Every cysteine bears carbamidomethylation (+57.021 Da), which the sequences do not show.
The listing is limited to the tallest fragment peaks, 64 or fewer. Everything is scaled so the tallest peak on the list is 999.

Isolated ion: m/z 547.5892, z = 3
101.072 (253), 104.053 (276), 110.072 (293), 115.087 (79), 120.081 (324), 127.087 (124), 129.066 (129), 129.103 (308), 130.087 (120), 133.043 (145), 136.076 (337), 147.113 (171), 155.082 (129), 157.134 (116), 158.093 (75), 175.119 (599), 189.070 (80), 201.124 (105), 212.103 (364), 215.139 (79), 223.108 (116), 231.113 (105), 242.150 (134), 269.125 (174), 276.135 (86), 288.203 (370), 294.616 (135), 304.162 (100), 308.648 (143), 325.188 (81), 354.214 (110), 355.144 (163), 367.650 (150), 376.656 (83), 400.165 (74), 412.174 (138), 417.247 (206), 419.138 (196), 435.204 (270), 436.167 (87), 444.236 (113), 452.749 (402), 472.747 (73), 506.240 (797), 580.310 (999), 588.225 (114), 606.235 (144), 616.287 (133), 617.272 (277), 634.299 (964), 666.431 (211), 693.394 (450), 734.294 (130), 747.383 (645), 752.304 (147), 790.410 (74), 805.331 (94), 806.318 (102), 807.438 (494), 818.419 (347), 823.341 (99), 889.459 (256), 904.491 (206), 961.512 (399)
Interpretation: QFCSTQAALQAMER
Assignment confidence: almost certain
Theoretical neutral mass: 1639.7447 Da
Explained intensity: 46%
Backbone bonds with an ion: 10 of 13
Protein match: Nuclear mitotic apparatus protein 1 (NUMA1, Q14980)
Residues whose order the peaks leave open: Q1-F2, S4-Q6
Interpreted peaks: 175.119 (y1); 304.162 (y2); 435.204 (y3); 506.240 (y4); 634.299 (y5); 747.383 (y6); 818.419 (y7); 889.459 (y8); 276.135 (b2); 436.167 (b3); 752.304 (b6); 823.341 (b7); 158.093 (y1-NH3); 616.287 (y5-H2O); 617.272 (y5-NH3); 308.648 (y5-H2O++); 419.138 (b3-NH3); 606.235 (b5-H2O); 734.294 (b6-H2O); 805.331 (b7-H2O); 806.318 (b7-NH3); 101.072 (a1); 242.150 (internal-LQ); 104.053 (M immonium); 120.081 (F immonium); 133.043 (C(cam) immonium)

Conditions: The material is from Homo sapiens. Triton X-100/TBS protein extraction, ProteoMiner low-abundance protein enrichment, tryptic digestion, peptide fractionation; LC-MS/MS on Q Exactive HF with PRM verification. Conditions of this sample: material: bladder tissue; method: LC-MS/MS, Q Exactive HF. Proteolysis: trypsin. Precursors were fragmented using HCD.